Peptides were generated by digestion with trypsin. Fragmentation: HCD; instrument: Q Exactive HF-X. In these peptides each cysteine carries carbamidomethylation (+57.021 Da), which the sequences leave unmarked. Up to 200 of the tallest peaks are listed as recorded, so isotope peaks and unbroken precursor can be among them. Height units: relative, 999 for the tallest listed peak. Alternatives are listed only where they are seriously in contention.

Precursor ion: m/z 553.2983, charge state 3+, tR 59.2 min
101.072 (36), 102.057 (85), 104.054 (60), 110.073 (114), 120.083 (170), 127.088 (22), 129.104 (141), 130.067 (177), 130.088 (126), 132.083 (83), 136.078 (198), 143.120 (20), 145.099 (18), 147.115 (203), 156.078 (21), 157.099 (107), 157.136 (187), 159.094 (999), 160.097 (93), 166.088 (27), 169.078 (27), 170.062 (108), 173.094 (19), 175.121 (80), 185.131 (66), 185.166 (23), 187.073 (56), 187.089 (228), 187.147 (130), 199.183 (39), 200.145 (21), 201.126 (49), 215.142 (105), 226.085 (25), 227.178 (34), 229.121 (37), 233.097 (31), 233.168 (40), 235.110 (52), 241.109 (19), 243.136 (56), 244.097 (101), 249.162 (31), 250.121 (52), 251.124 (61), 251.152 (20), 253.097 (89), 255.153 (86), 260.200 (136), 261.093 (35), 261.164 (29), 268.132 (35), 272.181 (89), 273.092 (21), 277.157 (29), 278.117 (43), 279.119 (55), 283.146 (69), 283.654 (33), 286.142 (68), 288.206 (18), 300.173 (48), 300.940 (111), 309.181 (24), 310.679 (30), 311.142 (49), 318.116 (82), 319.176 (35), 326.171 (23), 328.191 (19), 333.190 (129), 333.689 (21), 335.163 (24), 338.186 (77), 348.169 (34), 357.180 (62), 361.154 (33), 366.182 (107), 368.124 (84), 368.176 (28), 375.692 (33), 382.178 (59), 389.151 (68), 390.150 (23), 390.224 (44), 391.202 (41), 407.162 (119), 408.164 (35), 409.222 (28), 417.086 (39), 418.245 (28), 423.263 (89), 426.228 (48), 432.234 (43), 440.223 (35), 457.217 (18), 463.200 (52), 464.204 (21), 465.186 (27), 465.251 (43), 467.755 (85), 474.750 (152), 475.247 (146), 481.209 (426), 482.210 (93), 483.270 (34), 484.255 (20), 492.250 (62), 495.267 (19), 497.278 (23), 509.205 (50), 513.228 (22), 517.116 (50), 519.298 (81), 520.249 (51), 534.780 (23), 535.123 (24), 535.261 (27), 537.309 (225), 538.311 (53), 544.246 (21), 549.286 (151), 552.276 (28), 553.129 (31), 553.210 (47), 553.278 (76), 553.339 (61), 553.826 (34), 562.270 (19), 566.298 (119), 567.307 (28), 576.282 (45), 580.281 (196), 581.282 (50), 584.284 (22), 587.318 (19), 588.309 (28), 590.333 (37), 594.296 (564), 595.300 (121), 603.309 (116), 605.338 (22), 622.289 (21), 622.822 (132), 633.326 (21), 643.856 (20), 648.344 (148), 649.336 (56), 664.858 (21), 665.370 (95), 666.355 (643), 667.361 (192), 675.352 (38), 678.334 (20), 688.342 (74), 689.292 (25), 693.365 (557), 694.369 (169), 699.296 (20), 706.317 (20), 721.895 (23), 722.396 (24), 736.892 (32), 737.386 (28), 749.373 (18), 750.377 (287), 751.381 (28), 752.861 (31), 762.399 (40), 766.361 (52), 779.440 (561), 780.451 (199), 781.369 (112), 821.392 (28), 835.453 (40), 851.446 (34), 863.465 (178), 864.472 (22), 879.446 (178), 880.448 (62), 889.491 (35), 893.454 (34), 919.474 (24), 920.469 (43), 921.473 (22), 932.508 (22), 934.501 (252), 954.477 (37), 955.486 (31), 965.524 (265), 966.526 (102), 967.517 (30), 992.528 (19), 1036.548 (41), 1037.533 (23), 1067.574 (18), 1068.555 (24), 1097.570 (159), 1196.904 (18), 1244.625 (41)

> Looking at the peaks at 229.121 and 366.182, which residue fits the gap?
That is a gap of 137.061, so it matches histidine (H) (residue mass 137.059).

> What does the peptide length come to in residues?
13 residues in total.

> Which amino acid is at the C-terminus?
Lysine, K.

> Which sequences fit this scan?
IDHDLVWLENYLK - 0.99

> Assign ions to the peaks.
* 102.057 = E immonium
* 110.073 = H immonium
* 129.104 = y1-H2O
* 130.088 = y1-NH3
* 136.078 = Y immonium
* 147.115 = y1
* 159.094 = W immonium
* 160.097 = W immonium M+1
* 201.126 = a2
* 215.142 = int(LE-CO)
* 226.085 = int(EN-H2O)
* 229.121 = b2
* 241.109 = b4^2
* 243.136 = int(LE)
* 244.097 = int(EN)
* 249.162 = int(YL-CO)
* 250.121 = int(NY-CO)
* 253.097 = int(DH)
* 260.200 = y2
* 272.181 = int(WL-CO)
* 277.157 = int(YL)
* 278.117 = int(NY)
* 300.173 = int(WL)
* 328.191 = int(DLV)
* 338.186 = a3
* 348.169 = b3-H2O
* 357.180 = int(LEN)
* 366.182 = b3
* 368.124 = int(DHD)
* 389.151 = int(ENY-H2O)
* 390.150 = int(ENY-H2O) M+1
* 390.224 = y6^2
* 391.202 = int(NYL)
* 407.162 = int(ENY)
* 408.164 = int(ENY) M+1
* 423.263 = y3
* 440.223 = b7^2
* 463.200 = b4-H2O
* 464.204 = b4-H2O M+1
* 465.251 = int(HDLV)
* 474.750 = y7-NH3^2
* 481.209 = b4
* 482.210 = b4 M+1
* 519.298 = y4-H2O
* 520.249 = int(LENY)
* 537.309 = y4
* 538.311 = y4 M+1
* 566.298 = a5
* 576.282 = b5-H2O
* 594.296 = b5
* 595.300 = b5 M+1
* 648.344 = y5-H2O
* 665.370 = a6
* 666.355 = y5
* 667.361 = y5 M+1
* 675.352 = b6-H2O
* 693.365 = b6
* 694.369 = b6 M+1
* 779.440 = y6
* 780.451 = y6 M+1
* 879.446 = b7
* 880.448 = b7 M+1
* 965.524 = y7
* 966.526 = y7 M+1
* 992.528 = b8
Looks chimeric with: VGEMFYALFQHYR (3+, m/z 554.28): b2 157.099, y1 175.121, b3 286.142, y3 475.247, y4 603.309, y5 750.377, y6 863.465, y7 934.501, y8 1097.570